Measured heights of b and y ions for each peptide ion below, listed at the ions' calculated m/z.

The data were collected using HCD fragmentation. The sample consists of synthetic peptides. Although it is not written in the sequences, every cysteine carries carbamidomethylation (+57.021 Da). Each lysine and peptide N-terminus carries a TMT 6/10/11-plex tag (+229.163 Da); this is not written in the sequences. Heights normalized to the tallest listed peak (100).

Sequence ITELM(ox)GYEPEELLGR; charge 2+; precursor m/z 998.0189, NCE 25
175.119, int 17 y1+
232.140, int 18 y2+
343.254, int 92 b1+
345.224, int 10 y3+
444.302, int 25 b2+
458.309, int 34 y4+
573.345, int 53 b3+
587.351, int 30 y5+
686.429, int 46 b4+
716.394, int 2 y6+
813.446, int 100 y7+
826.895, int 2 y14++
833.464, int 26 b5+
890.485, int 8 b6+
942.489, int 21 y8+
1053.549, int 17 b7+
1105.552, int 8 y9+
1162.574, int 31 y10+
1182.591, int 58 b8+
1309.609, int 17 y11+
1408.687, int 9 b10+
1422.693, int 15 y12+
1537.729, int 6 b11+
1551.736, int 7 y13+
1650.813, int 4 b12+
1652.784, int 19 y14+

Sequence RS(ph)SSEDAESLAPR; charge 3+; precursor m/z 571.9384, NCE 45
175.119, int 85 y1+
193.639, int 40 b1++
228.650, int 11 y4++
272.172, int 66 y2+
277.138, int 25 b2++
320.654, int 3 b3++
343.209, int 49 y3+
364.171, int 5 b4++
386.271, int 11 b1+
456.293, int 38 y4+
486.205, int 48 b6++
521.724, int 10 b7++
537.757, int 9 y10++
543.325, int 100 y5+
581.273, int 12 y11++
586.245, int 11 b8++
629.761, int 4 b9++
672.367, int 31 y6+
743.405, int 50 y7+
858.432, int 16 y8+
987.474, int 5 y9+
1074.506, int 6 y10+
1161.538, int 6 y11+

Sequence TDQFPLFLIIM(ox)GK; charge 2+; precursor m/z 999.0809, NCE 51
331.218, int 15 b1+
376.276, int 6 y1+
433.297, int 10 y2+
446.245, int 100 b2+
574.303, int 46 b3+
721.372, int 26 b4+
818.425, int 8 b5+
931.509, int 8 b6+
1078.577, int 2 b7+

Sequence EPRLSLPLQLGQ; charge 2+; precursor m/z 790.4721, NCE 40
147.076, int 33 y1+
204.098, int 39 y2+
317.182, int 6 y3+
359.213, int 61 b1+
445.241, int 3 y4+
456.266, int 1 b2+
463.287, int 12 b6++
511.813, int 32 b7++
568.355, int 35 b8++
611.369, int 1 y11++
612.367, int 7 b3+
632.385, int 100 b9++
655.377, int 11 y6+
688.927, int 11 b10++
717.438, int 14 b11++
725.451, int 3 b4+
768.461, int 5 y7+
812.483, int 11 b5+
925.567, int 14 b6+
1022.620, int 4 b7+
1124.679, int 2 y10+
1135.704, int 21 b8+
1221.731, int 68 y11+
1263.762, int 18 b9+

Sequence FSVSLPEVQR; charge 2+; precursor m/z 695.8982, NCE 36
175.119, int 64 y1+
303.178, int 9 y2+
377.239, int 42 b1+
402.246, int 45 y3+
464.271, int 45 b2+
563.339, int 36 b3+
628.341, int 48 y5+
650.371, int 94 b4+
741.425, int 15 y6+
763.455, int 100 b5+
828.457, int 45 y7+
860.508, int 3 b6+
927.526, int 27 y8+
989.551, int 67 b7+
1014.558, int 85 y9+
1088.619, int 18 b8+
1216.677, int 21 b9+

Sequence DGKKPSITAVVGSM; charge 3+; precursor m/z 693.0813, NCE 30
150.058, int 68 y1+
237.090, int 58 y2+
294.112, int 18 y3+
345.197, int 16 b1+
393.180, int 13 y4+
558.871, int 13 b4++
650.913, int 5 b6++
707.455, int 13 b7++
757.979, int 24 b8++
793.498, int 92 b9++
843.032, int 100 b10++
892.566, int 32 b11++
921.077, int 26 b12++
964.593, int 11 b13++

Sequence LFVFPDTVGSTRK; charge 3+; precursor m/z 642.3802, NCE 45
266.692, int 2 y2++
317.216, int 3 y3++
343.254, int 80 b1+
360.732, int 2 y4++
376.276, int 48 y1+
389.243, int 2 y5++
438.777, int 3 y6++
489.301, int 28 y7++
490.323, int 100 b2+
532.377, int 2 y2+
589.391, int 76 b3+
595.341, int 14 y9++
668.875, int 10 y10++
720.457, int 3 y4+
736.460, int 41 b4+
775.432, int 2 b12++
777.478, int 12 y5+
876.546, int 7 y6+
948.539, int 15 b6+
977.594, int 26 y7+
1049.587, int 2 b7+
1092.621, int 8 y8+
1189.674, int 38 y9+
1336.742, int 11 y10+
1435.811, int 3 y11+

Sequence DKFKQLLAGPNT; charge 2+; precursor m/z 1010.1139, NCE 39
120.066, int 1 y1+
234.108, int 9 y2+
331.161, int 27 y3+
345.197, int 43 b1+
388.183, int 7 y4+
459.220, int 3 y5+
702.455, int 29 b2+
724.466, int 100 b6++
781.008, int 77 b7++
816.526, int 34 b8++
838.019, int 3 y11++
845.037, int 19 b9++
849.523, int 14 b3+
950.585, int 9 b11++
1206.781, int 9 b4+
1334.840, int 13 b5+
1447.924, int 10 b6+
1561.008, int 6 b7+

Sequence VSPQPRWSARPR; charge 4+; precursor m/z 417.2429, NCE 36
175.119, int 36 y1+
258.145, int 1 y6+++
272.172, int 16 y2+
329.239, int 28 b1+
342.530, int 3 y8+++
386.714, int 9 y6++
416.271, int 100 b2+
417.567, int 12 y10+++
428.273, int 2 y3+
446.578, int 15 y11+++
464.765, int 2 y7++
465.600, int 5 b10+++
497.951, int 3 b11+++
513.291, int 8 y8++
577.320, int 3 y9++
584.327, int 3 b8++
586.342, int 4 y5+
619.846, int 3 b9++
625.847, int 16 y10++
641.382, int 8 b4+
669.363, int 30 y11++
772.421, int 4 y6+

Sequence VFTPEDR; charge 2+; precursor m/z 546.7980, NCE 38
175.119, int 100 y1+
290.146, int 56 y2+
329.239, int 37 b1+
476.307, int 26 b2+
516.241, int 12 y4+
577.355, int 41 b3+
617.289, int 5 y5+
764.357, int 17 y6+
803.450, int 15 b5+
918.477, int 14 b6+

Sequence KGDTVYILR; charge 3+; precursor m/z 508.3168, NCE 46
175.119, int 85 y1+
288.203, int 10 y2+
294.218, int 2 b1++
322.728, int 3 b2++
380.242, int 100 b3++
401.287, int 8 y3+
430.766, int 70 b4++
468.761, int 2 y8++
480.300, int 44 b5++
561.832, int 15 b6++
564.350, int 11 y4+
587.428, int 2 b1+
618.374, int 1 b7++
663.419, int 6 y5+
759.477, int 8 b3+
764.466, int 25 y6+
860.524, int 6 b4+
879.493, int 2 y7+
936.515, int 8 y8+
959.593, int 4 b5+
1122.656, int 2 b6+